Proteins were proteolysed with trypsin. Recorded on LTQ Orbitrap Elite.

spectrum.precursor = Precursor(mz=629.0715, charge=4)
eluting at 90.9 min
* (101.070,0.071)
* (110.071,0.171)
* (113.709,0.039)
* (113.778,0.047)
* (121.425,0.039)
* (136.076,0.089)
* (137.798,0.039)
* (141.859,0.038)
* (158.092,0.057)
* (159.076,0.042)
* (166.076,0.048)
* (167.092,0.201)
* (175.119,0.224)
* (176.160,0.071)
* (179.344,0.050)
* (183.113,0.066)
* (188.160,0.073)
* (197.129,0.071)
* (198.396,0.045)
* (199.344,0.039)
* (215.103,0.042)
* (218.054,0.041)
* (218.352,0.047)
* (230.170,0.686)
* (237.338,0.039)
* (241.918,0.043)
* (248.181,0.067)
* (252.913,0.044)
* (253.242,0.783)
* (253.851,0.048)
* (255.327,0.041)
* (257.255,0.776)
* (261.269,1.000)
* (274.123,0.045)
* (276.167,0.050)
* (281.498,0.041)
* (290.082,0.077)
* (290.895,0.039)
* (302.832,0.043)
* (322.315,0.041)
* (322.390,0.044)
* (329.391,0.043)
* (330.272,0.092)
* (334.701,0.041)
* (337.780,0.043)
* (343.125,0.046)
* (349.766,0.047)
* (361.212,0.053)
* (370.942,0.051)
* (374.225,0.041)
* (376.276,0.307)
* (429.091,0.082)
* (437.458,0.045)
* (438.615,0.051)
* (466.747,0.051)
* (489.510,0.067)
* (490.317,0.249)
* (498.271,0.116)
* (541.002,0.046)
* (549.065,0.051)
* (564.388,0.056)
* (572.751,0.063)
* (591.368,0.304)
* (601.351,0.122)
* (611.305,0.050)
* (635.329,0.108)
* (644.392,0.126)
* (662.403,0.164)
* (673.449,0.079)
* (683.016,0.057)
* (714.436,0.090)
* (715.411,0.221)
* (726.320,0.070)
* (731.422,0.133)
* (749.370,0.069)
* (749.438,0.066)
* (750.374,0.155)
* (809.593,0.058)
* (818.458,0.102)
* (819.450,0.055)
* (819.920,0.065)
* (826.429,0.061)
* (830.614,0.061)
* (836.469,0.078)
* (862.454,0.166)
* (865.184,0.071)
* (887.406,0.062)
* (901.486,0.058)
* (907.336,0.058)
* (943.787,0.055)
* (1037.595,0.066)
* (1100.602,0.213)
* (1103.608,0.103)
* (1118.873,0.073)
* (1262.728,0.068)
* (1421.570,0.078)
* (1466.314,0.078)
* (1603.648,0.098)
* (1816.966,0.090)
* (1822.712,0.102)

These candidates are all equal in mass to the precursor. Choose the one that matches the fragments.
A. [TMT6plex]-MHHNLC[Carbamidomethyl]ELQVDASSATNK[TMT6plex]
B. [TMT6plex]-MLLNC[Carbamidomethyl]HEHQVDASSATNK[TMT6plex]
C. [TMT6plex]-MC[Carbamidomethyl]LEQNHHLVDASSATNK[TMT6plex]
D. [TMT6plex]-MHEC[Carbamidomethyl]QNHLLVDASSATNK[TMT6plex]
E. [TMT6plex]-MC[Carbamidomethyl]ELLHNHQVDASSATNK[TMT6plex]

Answer: A

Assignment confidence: very high, 99%
Peak identities: 376.276 (y1 +K[TMT6plex]), 490.317 (y2 +N), 591.368 (y3 +T), 662.403 (y4 +A), 749.438 (y5 +S), 836.469 (y6 +S), 361.212 (b1 +[TMT6plex]-M), 498.271 (b2 +H), 635.329 (b3 +H), 749.370 (b4 +N), 862.454 (b5 +L), 644.392 (y4-H2O), 731.422 (y5-H2O), 818.458 (y6-H2O), 819.450 (y6-NH3), 101.070 (Q immonium), 110.071 (H immonium), 230.170 (tag ion)